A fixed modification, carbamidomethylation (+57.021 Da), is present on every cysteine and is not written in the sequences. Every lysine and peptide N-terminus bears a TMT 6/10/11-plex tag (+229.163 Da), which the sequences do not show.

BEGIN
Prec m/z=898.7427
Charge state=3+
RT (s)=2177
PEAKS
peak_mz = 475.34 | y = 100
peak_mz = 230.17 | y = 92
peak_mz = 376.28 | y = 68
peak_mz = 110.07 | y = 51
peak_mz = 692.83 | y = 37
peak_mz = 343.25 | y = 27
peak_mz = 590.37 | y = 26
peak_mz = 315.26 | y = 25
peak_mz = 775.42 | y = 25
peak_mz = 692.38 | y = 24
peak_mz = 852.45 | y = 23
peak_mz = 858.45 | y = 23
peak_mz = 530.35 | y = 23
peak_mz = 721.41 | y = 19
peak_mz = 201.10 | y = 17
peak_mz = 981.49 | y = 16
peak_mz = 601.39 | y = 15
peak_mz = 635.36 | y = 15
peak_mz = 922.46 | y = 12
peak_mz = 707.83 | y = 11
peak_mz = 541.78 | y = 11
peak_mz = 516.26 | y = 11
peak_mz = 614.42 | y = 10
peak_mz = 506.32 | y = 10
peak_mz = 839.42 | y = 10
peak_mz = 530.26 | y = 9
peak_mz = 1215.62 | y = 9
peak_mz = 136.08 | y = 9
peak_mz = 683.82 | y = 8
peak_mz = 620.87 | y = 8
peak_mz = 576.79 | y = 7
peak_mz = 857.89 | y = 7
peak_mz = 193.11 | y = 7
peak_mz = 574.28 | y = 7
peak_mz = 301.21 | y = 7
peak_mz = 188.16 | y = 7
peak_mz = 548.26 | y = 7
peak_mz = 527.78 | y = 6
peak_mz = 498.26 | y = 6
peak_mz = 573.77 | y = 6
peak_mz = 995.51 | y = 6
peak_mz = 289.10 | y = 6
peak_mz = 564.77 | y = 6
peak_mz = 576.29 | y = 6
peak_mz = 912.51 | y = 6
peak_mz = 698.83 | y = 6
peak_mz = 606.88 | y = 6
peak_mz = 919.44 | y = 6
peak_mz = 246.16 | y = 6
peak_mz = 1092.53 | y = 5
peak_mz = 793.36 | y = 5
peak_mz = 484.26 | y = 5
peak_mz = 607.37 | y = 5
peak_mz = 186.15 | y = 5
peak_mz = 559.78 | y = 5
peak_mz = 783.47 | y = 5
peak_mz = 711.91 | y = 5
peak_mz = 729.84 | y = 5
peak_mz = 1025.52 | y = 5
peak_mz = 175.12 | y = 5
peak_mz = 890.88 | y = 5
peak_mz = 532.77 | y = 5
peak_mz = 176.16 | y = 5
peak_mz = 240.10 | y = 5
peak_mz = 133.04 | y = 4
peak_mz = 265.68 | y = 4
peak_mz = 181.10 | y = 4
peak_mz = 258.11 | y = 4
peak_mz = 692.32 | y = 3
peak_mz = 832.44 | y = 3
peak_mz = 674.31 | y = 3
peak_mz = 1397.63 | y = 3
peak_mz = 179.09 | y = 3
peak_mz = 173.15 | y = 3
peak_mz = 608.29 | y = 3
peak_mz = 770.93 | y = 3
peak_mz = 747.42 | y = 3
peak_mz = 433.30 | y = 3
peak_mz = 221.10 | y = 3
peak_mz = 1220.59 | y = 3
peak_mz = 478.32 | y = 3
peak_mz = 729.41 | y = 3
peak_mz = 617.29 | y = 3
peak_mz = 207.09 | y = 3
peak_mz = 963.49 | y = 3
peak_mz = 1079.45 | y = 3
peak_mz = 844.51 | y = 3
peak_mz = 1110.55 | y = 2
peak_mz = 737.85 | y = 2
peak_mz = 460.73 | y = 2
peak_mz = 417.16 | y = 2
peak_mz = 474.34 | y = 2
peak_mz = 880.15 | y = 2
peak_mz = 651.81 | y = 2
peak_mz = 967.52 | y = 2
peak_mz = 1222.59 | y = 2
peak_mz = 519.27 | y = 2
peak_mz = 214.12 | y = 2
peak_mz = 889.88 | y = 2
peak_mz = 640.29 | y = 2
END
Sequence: IYEGM[Oxidation]M[Oxidation]HSSCQQEMMDVK
ID confidence: 0.99
Other contenders: none found
Mods: oxidation on M5 and oxidation on M6
Calculated mass: 2693.2033 Da
Precursor mass error: +1.1 ppm
Intensity explained: 58%
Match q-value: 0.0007
Protein match: Acyl-protein thioesterase 1 (Lypla1, P97823)
Position in protein: 202-219
Protein's organism: Mus musculus
Neutral mass: 2693.206 Da
Order taken from the database: M6-S9, C10-Q12
Explained peaks: 475.34 (y2) | 230.17 (intact tag) | 376.28 (y1) | 110.07 (immonium H) | 343.25 (b1) | 590.37 (y3) | 315.26 (a1) | 775.42 (b5-64) | 692.38 (b4) | 852.45 (y5) | 721.41 (y4) | 981.49 (y6) | 635.36 (b3) | 922.46 (b6-64) | 506.32 (b2) | 839.42 (b5) | 136.08 (immonium Y) | 289.10 (internal CQ) | 1092.53 (y7-17) | 607.37 (a3) | 240.10 (internal QE-18) | 133.04 (immonium C(cam)) | 258.11 (internal QE) | 1397.63 (y9) | 1220.59 (y8-17) | 478.32 (a2) | 963.49 (y6-18) | 417.16 (internal CQQ) | 640.29 (b9-18(2+))

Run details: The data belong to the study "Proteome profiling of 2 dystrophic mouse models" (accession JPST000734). Species: Mus musculus. Digestion enzyme: trypsin. How were the spectra acquired? On Q Exactive, using HCD.